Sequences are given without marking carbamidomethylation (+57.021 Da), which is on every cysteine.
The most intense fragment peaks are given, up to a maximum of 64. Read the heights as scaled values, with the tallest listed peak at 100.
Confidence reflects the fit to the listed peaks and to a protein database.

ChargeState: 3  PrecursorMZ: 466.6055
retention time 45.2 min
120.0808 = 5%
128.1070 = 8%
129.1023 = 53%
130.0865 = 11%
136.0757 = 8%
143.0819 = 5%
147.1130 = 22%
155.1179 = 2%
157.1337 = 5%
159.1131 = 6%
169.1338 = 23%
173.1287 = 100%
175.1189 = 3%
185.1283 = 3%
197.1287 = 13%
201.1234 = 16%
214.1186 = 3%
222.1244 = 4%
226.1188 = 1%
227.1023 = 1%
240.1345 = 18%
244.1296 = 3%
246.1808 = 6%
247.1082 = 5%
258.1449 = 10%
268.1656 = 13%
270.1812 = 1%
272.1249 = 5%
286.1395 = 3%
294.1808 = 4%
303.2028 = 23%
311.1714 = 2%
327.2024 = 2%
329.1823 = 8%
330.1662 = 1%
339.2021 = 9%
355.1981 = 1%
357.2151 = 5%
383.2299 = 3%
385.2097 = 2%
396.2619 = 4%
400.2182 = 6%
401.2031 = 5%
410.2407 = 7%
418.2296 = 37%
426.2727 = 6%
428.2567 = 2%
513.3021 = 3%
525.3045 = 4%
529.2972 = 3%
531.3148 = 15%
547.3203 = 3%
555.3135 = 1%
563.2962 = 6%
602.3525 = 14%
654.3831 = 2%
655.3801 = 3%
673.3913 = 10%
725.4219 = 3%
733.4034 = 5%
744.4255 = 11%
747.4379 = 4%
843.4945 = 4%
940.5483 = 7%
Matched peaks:
- y1, 147.1130
- y2, 246.1808
- y3, 303.2028
- y4, 418.2296
- y5, 531.3148
- y6, 602.3525
- y7, 673.3913
- y8, 744.4255
- y9, 843.4945
- y10, 940.5483
- b2, 201.1234
- b3, 330.1662
- b5, 555.3135
- b6, 654.3831
- b7, 725.4219
- y1-18, 129.1023
- y1-17, 130.0865
- y4-18, 400.2182
- y4-17, 401.2031
- a2, 173.1287
- internal-AA, 143.0819
- internal-AL-28, 157.1337
- internal-PV-28, 169.1338
- internal-AL, 185.1283
- internal-PV, 197.1287
- internal-AAA, 214.1186
- internal-EK-18, 240.1345
- internal-EK, 258.1449
- internal-PVA, 268.1656
- internal-N[Deamidated]GV, 272.1249
- internal-LN[Deamidated]G, 286.1395
- internal-AAAL, 327.2024
- internal-PVAA, 339.2021
- internal-EKP, 355.1981
- internal-LN[Deamidated]GV, 385.2097
- internal-KPVA, 396.2619
- internal-PVAAA, 410.2407
Leading candidate: SIEKPVAAALN[Deamidated]GVK, 99%
Mods: deamidation on N11 | Explained intensity: 81% | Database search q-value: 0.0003 | Organism: Treponema denticola

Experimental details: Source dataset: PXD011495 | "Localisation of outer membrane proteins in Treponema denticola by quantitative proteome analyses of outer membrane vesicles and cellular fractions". The sample originates from Treponema denticola ATCC 35405. Experimental condition: strain: ATCC 35405. Cleaved with trypsin. Fragment spectra were generated by HCD and measured on Q Exactive.